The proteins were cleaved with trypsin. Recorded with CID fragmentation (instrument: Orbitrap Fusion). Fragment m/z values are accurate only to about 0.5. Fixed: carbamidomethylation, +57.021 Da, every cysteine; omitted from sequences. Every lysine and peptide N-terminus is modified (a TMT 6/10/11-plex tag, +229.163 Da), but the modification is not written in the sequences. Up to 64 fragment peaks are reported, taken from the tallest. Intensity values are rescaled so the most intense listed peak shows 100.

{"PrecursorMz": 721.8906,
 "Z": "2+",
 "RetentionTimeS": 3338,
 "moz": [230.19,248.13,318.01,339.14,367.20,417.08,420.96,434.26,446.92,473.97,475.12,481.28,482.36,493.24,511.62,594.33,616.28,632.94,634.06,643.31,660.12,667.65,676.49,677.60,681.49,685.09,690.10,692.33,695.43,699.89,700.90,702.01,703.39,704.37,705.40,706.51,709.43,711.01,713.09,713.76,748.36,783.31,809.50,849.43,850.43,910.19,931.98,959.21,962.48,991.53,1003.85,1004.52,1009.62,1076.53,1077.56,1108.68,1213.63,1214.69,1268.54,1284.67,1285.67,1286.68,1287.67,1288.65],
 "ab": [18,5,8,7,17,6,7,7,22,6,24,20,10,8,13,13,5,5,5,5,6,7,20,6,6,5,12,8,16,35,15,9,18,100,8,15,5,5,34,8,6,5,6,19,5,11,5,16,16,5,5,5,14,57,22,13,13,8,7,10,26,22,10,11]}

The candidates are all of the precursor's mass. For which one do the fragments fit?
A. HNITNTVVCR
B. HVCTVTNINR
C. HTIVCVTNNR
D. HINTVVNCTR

Select A (HNITNTVVCR). Matched b and y ions per candidate: 16 for A, 3 for B, 4 for C and 9 for D.

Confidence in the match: high
Matched peaks: 434.26 is y3 +VCR, 748.36 is y6 +NTV, 849.43 is y7 +T, 962.48 is y8 +I, 1076.53 is y9 +N, 367.20 is b1 +H, 481.28 is b2 +N, 594.33 is b3 +I, 695.43 is b4 +T, 809.50 is b5 +N, 1009.62 is b7 +TV, 1108.68 is b8 +V, 1268.54 is b9 +C, 616.28 is y5-H2O, 991.53 is b7-H2O, 339.14 is a1, 713.09 is prec-H2O²⁺, 850.43 is y7 M+1, 1077.56 is y9 M+1